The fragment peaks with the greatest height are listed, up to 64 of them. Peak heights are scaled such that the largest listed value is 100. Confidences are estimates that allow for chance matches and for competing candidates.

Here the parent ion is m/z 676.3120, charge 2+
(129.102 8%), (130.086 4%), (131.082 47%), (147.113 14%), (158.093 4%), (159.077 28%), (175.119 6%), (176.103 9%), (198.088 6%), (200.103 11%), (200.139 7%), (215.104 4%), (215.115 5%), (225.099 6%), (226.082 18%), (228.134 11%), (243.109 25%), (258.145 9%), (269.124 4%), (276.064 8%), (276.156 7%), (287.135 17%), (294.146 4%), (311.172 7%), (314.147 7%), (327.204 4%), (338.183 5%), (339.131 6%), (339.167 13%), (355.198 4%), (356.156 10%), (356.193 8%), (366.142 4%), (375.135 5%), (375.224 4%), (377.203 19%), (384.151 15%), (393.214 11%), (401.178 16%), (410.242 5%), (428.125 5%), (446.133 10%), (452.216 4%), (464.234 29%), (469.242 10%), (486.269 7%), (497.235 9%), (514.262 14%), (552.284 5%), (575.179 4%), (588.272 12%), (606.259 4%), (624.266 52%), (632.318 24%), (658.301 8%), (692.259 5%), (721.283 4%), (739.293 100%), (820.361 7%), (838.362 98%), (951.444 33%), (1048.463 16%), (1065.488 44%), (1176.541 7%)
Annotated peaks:
- 129.102: y1-H2O+
- 130.086: y1-NH3+
- 131.082: a2+
- 147.113: y1+
- 159.077: b2+
- 200.103: int. AQ
- 200.139: int. NL-CO
- 215.104: int. VD
- 215.115: int. QN-CO
- 228.134: int. NL
- 243.109: int. QN
- 258.145: y2-H2O+
- 269.124: b3-H2O+
- 276.064: int. DC(cam)
- 276.156: y2+
- 287.135: b3+
- 314.147: int. AQN
- 327.204: int. NLV
- 356.193: int. QNL
- 375.135: int. VDC(cam)
- 377.203: y3+
- 384.151: b4-NH3+
- 401.178: b4+
- 464.234: y4+
- 486.269: a5+
- 497.235: b5-NH3+
- 514.262: b5+
- 588.272: y10-H2O++
- 606.259: y5-H2O+
- 624.266: y5+
- 721.283: y6-H2O+
- 739.293: y6+
- 838.362: y7+
- 951.444: y8+
- 1048.463: y9-NH3+
- 1065.488: y9+
Leading candidate: SAQNLVDC(cam)STEK, very strong
Calculated mass: 1350.6085 Da; Bond coverage: 10 of 11; Taxon: Homo sapiens; Observed mass: 1350.609 Da; Order not shown by the fragments: S1-A2

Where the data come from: The sample material stems from Homo sapiens. Recorded for this sample: clinical group: histologically normal; time: adult; material: monocytes; extract: basic reversed-phase peptide fractionation; method: basic reversed-phase fractionation, LTQ Orbitrap Elite; fraction: 12. Tandem mass spectra were obtained by HCD.